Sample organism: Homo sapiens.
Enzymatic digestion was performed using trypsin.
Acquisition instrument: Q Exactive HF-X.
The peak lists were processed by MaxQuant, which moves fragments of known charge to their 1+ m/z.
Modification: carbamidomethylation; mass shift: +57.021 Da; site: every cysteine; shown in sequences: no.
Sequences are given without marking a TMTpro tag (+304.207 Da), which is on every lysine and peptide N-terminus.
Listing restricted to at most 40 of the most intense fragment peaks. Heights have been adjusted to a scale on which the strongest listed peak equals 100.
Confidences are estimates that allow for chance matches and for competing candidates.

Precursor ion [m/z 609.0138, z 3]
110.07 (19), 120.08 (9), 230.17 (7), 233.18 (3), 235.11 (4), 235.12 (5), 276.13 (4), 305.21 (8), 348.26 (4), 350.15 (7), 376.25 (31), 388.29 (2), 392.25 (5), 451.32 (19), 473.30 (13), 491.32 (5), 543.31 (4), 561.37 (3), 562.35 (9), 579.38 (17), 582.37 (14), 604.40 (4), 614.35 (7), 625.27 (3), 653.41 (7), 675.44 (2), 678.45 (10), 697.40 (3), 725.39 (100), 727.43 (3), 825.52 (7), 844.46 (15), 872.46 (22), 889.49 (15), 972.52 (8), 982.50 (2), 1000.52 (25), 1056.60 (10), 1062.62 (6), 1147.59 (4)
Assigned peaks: y1 = 451.32, y2 = 579.38, y3 = 678.45, y4 = 825.52, b1 = 376.25, b2 = 473.30, b4 = 725.39, b5 = 872.46, b6 = 1000.52, b7 = 1147.59, y2-H2O = 561.37, y2-NH3 = 562.35, b6-H2O = 982.50, a1 = 348.26, a3 = 582.37, a4 = 697.40, a5 = 844.46, a6 = 972.52, int(PH) = 235.12, int(FQ) = 276.13, int(PHD) = 350.15, int(PHDFQ) = 625.27, imm H = 110.07, imm F = 120.08, tag ion = 305.21
Potential peptides:
1. APHDFQFVQK [confident]
Mods: only the fixed ones; Elemental formula: C73[13C]14H131N17[15N]4O21; Precursor mass error: +0.9 ppm; Share of listed intensity explained: 81%; Bond coverage: 8 of 9; From protein: Dipeptidyl peptidase 9 (DPP9, Q86TI2); Taxon: Homo sapiens; Order taken from the database: H3-D4